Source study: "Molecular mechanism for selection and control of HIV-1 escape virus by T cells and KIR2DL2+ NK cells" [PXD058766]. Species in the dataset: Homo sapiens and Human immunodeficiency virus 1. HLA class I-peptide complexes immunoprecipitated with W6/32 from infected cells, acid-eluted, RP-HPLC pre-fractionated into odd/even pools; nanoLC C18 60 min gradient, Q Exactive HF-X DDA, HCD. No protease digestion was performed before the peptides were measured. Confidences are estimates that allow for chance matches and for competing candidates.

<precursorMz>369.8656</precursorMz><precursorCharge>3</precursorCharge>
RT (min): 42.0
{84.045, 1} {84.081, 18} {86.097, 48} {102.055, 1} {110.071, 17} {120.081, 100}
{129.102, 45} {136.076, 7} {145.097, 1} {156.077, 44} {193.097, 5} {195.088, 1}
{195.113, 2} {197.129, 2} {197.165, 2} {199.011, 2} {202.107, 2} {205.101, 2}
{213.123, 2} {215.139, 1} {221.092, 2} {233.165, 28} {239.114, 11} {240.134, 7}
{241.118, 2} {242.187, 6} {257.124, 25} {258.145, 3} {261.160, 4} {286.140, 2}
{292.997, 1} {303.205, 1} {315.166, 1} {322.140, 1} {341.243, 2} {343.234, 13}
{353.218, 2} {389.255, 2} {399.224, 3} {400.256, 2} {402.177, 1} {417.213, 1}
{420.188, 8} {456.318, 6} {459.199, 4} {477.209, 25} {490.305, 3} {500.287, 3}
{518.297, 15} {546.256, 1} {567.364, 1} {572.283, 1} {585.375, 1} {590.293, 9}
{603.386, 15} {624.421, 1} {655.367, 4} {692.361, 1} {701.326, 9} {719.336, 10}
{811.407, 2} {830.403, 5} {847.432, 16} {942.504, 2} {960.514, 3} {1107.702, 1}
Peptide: FIKEIGYTH
Probability correct: 0.99
Modifications: none | Formula: C53H78N12O14 | Explained intensity: 78% | Cleavages seen: 8 of 8 | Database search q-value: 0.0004 | Protein: Replication factor C subunit 2 (RFC2, P35250) | Location: 316-324 | Residues whose order the peaks leave open: none
Explained peaks: imm(E-H2O) at 84.045; imm(K-NH3) at 84.081; imm(L/I) at 86.097; imm(E) at 102.055; imm(H) at 110.071; imm(F) at 120.081; imm(Y) at 136.076; y1 at 156.077; int. GY-CO at 193.097; int. GY at 221.092; a2 at 233.165; y2-H2O at 239.114; int. KE-H2O at 240.134; int. IK at 242.187; y2 at 257.124; int. KE at 258.145; b2 at 261.160; int. GYT at 322.140; b3 at 389.255; y3-H2O at 402.177; y3 at 420.188; y4-H2O at 459.199; y4 at 477.209; a4 at 490.305; b4-H2O at 500.287; b4 at 518.297; y5-H2O at 572.283; y5 at 590.293; y6-H2O at 701.326; y6 at 719.336; y7-NH3 at 830.403; y7 at 847.432; y8-H2O at 942.504; y8 at 960.514